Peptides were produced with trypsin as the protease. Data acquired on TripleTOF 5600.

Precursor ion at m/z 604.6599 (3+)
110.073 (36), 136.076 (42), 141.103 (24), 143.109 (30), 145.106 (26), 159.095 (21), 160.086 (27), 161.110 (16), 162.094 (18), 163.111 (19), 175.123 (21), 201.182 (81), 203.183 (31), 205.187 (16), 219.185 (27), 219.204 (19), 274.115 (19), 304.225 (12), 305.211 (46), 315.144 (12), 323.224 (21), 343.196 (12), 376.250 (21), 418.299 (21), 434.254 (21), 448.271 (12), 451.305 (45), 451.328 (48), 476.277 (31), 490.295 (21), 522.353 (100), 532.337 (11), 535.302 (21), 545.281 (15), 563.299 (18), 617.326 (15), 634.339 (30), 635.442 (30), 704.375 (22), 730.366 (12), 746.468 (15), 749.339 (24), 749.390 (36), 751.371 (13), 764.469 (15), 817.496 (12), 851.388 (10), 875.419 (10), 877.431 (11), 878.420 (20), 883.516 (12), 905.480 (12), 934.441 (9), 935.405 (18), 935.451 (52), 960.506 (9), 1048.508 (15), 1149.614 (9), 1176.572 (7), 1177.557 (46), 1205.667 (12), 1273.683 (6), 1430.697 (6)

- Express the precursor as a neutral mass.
  1810.958 Da. Working: subtract the proton mass 1.00728 from the m/z, then multiply by 3.

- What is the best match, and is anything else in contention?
  (itraq8)-GNSADEGLEIAK(itraq8) - confident, 99%

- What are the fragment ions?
  m/z 522.353: y2
m/z 935.451: b7
m/z 305.211: cleaved tag
m/z 1177.557: b9
m/z 476.277: b2
m/z 635.442: y3
m/z 634.339: b4
m/z 535.302: a3
m/z 878.420: b6
m/z 563.299: b3
m/z 764.469: y4
m/z 617.326: b4-NH3
m/z 1048.508: b8
m/z 746.468: y4-H2O
m/z 448.271: a2

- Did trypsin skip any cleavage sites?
  No, none.

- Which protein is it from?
  DEAD-box ATP-dependent RNA helicase (Ahy_B07g088496, A0A444YEL8), residues 96 to 107; it is shared, with other genes numbering 1.